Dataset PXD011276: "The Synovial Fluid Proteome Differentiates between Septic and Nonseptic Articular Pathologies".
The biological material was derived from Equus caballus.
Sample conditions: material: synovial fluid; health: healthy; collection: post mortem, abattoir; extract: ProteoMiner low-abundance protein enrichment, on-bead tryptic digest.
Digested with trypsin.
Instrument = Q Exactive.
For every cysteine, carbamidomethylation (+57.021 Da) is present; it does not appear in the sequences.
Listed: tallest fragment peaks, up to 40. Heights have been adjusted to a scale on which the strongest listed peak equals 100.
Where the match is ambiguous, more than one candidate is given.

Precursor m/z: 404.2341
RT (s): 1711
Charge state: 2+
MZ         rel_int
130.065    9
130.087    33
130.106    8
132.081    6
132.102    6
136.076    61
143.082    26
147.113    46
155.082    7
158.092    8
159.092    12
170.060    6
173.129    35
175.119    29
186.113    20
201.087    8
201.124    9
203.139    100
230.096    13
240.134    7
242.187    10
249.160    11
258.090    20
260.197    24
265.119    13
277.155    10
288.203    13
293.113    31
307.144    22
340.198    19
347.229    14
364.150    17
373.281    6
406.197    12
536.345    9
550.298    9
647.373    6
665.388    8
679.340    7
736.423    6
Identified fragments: 147.113 = y1 +K; 260.197 = y2 +I; 373.281 = y3 +L; 536.345 = y4 +Y; 665.388 = y5 +E; 736.423 = y6 +A; 143.082 = b2 +AA; 130.087 = y1-NH3; 242.187 = y2-H2O; 647.373 = y5-H2O; 364.150 = internal AEY; 406.197 = internal EYL; 136.076 = immonium Y
Peptide: AAEYLIK
ID confidence: very strong, 99%
Next best: none found
PTMs: none
Elemental formula: C38H62N8O11
Mass error: -0.2 ppm
Matched intensity: 37%
Bonds covered: 6 of 6
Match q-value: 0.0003
Protein match: Prolyl endopeptidase (PREP, A0A9L0R1L6)
Residues: 538-544
Precursor neutral mass: 806.454 Da
Order not fixed by the main ion series: none